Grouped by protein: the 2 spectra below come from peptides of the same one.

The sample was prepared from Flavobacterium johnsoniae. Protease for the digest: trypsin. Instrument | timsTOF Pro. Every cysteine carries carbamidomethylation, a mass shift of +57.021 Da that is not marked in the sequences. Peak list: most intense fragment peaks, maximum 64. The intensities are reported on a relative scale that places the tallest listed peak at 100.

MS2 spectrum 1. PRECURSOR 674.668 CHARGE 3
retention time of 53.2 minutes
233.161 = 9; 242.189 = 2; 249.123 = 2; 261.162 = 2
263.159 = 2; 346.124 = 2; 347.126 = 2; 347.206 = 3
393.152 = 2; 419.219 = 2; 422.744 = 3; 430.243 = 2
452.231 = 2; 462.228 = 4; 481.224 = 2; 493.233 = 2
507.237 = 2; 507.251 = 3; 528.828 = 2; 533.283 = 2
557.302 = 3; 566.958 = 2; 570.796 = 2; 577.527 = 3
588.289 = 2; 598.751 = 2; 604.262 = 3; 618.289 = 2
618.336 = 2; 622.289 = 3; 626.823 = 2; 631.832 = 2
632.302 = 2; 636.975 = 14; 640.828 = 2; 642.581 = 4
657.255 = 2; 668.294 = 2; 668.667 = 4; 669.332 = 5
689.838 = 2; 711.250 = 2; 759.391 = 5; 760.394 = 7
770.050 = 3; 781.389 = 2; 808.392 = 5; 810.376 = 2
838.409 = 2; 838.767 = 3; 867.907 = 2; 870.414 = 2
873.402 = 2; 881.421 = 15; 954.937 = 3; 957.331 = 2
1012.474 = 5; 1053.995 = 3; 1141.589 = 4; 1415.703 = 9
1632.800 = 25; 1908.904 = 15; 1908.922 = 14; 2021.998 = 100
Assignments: y3+ +ATR 347.206, y4+ +D 462.228, y7+ +NLA 760.394, y9+ +HD 1012.474, y10++ +K 570.796, y13++ +TYL 759.391, y14+ +D 1632.800, y15++ +E 881.421, y16+ +F 1908.904, y16+++ 636.975, b2+ +LF 261.162, b14++ 838.409, y11-H2O++ 618.336, y14-NH3++ 808.392, a2+ 233.161, precursor-H2O+++ 668.667, precursor+ 2021.998, int(EDT) 346.124, int(DTYL) 493.233
Proposed peptide: LFEDTYLKHDNLADATR [confident]

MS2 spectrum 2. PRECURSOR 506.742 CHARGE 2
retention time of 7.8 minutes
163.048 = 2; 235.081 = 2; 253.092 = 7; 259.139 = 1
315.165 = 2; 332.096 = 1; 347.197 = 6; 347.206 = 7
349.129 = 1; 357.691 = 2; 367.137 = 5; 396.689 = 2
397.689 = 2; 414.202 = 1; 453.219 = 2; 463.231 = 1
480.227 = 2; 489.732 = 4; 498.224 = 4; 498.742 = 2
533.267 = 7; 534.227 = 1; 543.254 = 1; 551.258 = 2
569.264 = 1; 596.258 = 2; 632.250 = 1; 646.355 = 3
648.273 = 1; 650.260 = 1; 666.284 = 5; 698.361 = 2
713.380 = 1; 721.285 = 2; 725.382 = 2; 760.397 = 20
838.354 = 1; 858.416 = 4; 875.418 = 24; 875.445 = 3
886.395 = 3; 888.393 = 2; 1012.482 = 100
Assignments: y3+ +ATR 347.206, y5+ +AD 533.267, y6+ +L 646.355, y7+ +N 760.397, y8+ +D 875.418, b2+ +HD 253.092, b3+ +N 367.137, b4+ +L 480.227, b5+ +A 551.258, b6+ +D 666.284, b8+ +AT 838.354, y2-NH3+ 259.139, y6-NH3++ 315.165, b2-H2O+ 235.081, b3-H2O+ 349.129, b5-NH3+ 534.227, b6-H2O+ 648.273, precursor-NH3++ 498.224, precursor+ 1012.482
Proposed peptide: HDNLADATR [confident]

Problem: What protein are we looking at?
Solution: Putative cysteine ligase BshC (bshC, A5F9Z4).

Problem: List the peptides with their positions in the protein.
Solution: LFEDTYLKHDNLADATR (197-213), HDNLADATR (205-213).

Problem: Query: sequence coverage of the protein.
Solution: Sequence coverage is 3% (17 of 529 residues).